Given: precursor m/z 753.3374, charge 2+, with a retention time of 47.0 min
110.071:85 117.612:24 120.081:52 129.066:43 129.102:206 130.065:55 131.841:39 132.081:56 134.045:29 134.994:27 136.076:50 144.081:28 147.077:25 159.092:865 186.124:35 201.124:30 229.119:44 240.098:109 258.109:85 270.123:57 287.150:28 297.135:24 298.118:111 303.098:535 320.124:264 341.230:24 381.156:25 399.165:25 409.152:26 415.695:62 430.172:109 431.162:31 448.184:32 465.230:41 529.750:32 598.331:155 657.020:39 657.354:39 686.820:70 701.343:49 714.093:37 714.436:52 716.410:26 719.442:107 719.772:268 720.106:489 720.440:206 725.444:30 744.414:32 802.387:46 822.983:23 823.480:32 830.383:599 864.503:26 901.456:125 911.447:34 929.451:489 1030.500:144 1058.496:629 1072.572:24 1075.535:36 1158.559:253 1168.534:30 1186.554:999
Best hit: LARAADCEVEQWD (very high)
Modified residues: none; Elemental formula: C63H96N18O23S; Mass error: -0.9 ppm; Share of listed intensity explained: 64%; Bonds covered: 8 of 12; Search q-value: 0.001; Protein match: Glyoxylate reductase/hydroxypyruvate reductase (GRHPR, Q9UBQ7); Location: 23-35; Organism: Homo sapiens; Order taken from the database: L1-R3, A4-D6
Identified fragments:
m/z 134.045: y_1
m/z 159.092: imm. W
m/z 201.124: int. EV-CO
m/z 229.119: int. EV
m/z 240.098: int. EQ-H2O
m/z 258.109: int. EQ
m/z 320.124: y_2
m/z 341.230: b_3
m/z 415.695: b_8++
m/z 430.172: y_3-H2O
m/z 448.184: y_3
m/z 465.230: b_9++
m/z 529.750: b_10++
m/z 598.331: b_6
m/z 686.820: b_12++
m/z 701.343: b_7
m/z 802.387: a_8
m/z 830.383: b_8
m/z 901.456: a_9
m/z 911.447: b_9-H2O
m/z 929.451: b_9
m/z 1030.500: a_10
m/z 1058.496: b_10
m/z 1158.559: a_11
m/z 1168.534: b_11-H2O
m/z 1186.554: b_11

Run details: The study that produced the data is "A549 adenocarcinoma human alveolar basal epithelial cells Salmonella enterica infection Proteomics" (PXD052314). Organisms in this study: Escherichia coli and Homo sapiens. Conditions of this sample: strain: A549; material: cells. A protease was not used on the sample before the peptides were measured. Run on Orbitrap Exploris 480, fragmented with HCD.